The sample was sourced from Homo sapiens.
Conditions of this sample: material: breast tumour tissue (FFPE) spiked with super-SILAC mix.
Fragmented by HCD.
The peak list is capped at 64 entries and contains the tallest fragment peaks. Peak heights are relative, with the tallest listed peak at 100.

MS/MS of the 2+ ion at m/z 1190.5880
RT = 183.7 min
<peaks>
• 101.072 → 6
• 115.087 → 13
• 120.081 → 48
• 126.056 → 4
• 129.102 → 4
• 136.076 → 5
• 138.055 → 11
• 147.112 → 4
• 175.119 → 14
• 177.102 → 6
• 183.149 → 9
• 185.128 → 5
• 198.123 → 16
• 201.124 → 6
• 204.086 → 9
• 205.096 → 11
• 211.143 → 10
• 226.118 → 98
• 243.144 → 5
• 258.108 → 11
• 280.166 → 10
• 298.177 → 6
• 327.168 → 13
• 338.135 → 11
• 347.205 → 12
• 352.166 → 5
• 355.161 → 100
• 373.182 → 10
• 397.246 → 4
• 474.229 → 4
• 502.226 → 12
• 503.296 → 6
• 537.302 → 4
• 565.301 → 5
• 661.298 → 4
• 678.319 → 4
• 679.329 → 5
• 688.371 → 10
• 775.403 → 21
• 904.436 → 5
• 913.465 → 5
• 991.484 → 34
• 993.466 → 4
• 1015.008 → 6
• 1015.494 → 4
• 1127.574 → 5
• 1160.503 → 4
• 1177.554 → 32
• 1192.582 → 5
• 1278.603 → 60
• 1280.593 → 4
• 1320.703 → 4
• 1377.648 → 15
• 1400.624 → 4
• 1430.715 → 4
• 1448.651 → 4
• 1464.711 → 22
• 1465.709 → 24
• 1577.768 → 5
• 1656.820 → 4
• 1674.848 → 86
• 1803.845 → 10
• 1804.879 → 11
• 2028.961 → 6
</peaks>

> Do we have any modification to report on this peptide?
Modifications to report: none.

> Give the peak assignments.
355.161 [int PQE] | 226.118 [int PQ] | 1674.848 [y16] | 1278.603 [y12] | 120.081 [immonium F] | 991.484 [y10] | 1177.554 [y11] | 1465.709 [y14 isotope] | 1464.711 [y14] | 775.403 [y8] | 198.123 [int PQ-CO] | 175.119 [y1] | 347.205 [y3] | 502.226 [int FPQE] | 205.096 [b2] | 258.108 [int QE] | 688.371 [y7] | 280.166 [int PLS-H2O] | 211.143 [int PL] | 183.149 [int PL-CO] | 101.072 [immonium Q] | 503.296 [y5] | 2028.961 [y19] | 201.124 [int LS] | 298.177 [int PLS] | 177.102 [a2] | 1015.008 [y19++] | 904.436 [y9] | 1577.768 [y15] | 565.301 [int PQEPL] | 352.166 [b3] | 397.246 [int PLSV] | 1656.820 [y16-H2O]

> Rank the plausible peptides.
GFFPQEPLSVTWSESGQGVTAR
Chance of being right: 0.99

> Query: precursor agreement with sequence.
Theory gives m/z 1190.5820; the error is then +5.0 ppm.

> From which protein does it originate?
Immunoglobulin heavy constant alpha 1 (IGHA1, P01876), residues 30 to 51.

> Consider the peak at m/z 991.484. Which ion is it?
The peak at m/z 991.484 comes from y10, that is, the last 10 residues (SESGQGVTAR), charge 1+.